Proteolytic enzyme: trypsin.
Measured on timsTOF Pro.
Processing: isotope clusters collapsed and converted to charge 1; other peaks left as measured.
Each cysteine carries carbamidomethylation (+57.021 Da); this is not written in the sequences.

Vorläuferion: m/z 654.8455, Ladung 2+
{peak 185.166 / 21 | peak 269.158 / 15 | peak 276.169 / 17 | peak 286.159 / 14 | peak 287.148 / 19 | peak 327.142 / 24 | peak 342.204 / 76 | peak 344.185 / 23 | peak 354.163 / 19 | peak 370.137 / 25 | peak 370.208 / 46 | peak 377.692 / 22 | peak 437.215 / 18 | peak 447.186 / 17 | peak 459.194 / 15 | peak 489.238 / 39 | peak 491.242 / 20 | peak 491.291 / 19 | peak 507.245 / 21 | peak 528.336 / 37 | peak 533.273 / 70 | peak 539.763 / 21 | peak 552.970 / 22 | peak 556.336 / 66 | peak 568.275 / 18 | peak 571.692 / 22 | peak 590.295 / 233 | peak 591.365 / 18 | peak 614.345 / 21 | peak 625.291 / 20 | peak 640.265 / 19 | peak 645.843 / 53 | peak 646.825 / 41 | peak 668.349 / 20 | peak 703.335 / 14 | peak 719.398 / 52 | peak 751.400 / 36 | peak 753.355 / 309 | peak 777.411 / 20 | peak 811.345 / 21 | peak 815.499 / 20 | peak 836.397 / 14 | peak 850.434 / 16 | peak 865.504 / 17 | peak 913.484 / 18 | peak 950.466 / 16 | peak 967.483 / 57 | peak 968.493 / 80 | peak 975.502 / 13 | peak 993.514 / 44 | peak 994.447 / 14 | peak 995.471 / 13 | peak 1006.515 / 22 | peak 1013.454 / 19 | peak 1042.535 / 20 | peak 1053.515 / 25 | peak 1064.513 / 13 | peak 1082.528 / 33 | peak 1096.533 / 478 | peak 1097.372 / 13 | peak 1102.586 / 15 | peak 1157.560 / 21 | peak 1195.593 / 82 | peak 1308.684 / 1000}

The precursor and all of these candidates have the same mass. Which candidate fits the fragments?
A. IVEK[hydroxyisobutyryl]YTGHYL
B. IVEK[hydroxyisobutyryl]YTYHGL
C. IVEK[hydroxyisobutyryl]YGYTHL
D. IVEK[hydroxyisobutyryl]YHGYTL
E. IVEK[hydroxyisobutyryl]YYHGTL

It is C, IVEK[hydroxyisobutyryl]YGYTHL. b and y ions matched in the spectrum: 9 for A, 9 for B, 11 for C, 9 for D and 8 for E.

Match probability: 0.90
Ions assigned:
185.166,a2+
269.158,y2+
342.204,b3+
370.208,y3+
489.238,int. EK[hydroxyisobutyryl]Y-H2O
507.245,int. EK[hydroxyisobutyryl]Y
528.336,a4+
533.273,y4+
539.763,y8-H2O++
556.336,b4+
590.295,y5+
645.843,parent-H2O++
719.398,b5+
753.355,y6+
950.466,y7-NH3+
967.483,y7+
1096.533,y8+
1195.593,y9+
1308.684,parent+